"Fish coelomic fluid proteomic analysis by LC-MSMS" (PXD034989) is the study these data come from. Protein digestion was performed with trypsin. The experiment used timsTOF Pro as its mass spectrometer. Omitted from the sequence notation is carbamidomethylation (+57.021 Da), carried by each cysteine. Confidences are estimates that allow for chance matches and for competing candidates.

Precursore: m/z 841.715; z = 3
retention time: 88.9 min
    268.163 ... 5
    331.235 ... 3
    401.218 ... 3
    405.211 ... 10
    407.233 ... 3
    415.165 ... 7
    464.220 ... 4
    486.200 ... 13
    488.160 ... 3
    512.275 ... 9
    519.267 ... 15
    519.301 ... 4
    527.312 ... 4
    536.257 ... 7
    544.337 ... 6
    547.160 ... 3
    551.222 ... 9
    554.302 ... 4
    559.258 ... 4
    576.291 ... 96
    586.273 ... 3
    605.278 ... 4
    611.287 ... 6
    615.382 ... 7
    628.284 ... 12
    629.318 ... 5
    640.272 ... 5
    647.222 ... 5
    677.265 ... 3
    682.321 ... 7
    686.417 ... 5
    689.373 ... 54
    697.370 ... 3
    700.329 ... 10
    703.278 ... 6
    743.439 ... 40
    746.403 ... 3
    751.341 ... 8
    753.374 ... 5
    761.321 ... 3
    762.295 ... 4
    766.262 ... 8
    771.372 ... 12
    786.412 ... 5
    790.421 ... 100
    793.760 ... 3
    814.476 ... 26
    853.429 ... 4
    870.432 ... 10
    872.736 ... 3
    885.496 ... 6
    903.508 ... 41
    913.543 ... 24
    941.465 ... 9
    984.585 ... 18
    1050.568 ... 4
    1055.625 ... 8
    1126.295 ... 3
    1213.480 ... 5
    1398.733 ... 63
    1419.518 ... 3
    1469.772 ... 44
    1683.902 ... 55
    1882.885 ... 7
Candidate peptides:
  SIFGMSQCTSDSDGFLTIGCLAR 0.90
PTMs: only the fixed ones
Elemental formula: C105H167N29O37S3
Calculated mass: 2522.1240 Da
Share of listed intensity explained: 40%
Cleavages seen: 10 of 22
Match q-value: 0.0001
Neutral mass: 2522.123 Da
Residues the ladder does not order: S1-G4, S6-Q7, C8-D13, C20-R23
Assignments:
790.421	y7
576.291	y5
689.373	y6
903.508	y8
519.267	y4
405.211	b4
751.341	b7
536.257	b5
885.496	y8-H2O
1050.568	y9
605.278	b6-H2O
554.302	y10++
559.258	y5-NH3
Probably mixed in: ITAPDMAAVAGAANVAIK (2+, m/z 842.46): y3 331.235, y6 615.382, y7 686.417, b7 700.329, y8 743.439, b8 771.372, y9 814.476, b9 870.432, y10 913.543, y11 984.585, y15 1398.733, y16 1469.772